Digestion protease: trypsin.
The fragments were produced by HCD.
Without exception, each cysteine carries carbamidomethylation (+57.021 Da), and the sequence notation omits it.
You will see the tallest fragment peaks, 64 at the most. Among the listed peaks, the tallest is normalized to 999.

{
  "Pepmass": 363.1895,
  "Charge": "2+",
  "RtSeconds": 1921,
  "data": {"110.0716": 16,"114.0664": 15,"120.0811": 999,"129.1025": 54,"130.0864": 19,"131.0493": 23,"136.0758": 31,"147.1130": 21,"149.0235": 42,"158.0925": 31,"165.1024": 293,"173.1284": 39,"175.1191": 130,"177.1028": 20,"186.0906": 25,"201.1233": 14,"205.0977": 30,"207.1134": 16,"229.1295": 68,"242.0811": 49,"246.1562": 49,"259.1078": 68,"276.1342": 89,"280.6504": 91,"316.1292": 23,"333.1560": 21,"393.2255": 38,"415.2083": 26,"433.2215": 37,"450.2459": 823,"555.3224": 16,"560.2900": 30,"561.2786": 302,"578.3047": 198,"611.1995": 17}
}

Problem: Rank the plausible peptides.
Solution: FQGFAR [0.99]

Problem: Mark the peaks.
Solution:
ion	m/z
F immonium	120.0811
y4	450.2459
y5-NH3	561.2786
y5	578.3047
y1	175.1191
b2	276.1342
b2-NH3	259.1078
y2-NH3	229.1295
y2	246.1562
y3	393.2255
y4-NH3	433.2215
y1-NH3	158.0925
internal GF	205.0977
b3-NH3	316.1292
b3	333.1560
internal GF-CO	177.1028

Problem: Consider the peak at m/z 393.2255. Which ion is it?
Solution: The ion y3 gives the peak at m/z 393.2255; it corresponds to the last 3 residues (FAR), charge 1+.

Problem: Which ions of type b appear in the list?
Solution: b2 and b3.

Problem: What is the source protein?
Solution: YTH domain-containing protein 1 (YTHDC1, Q96MU7), residues 409 to 414.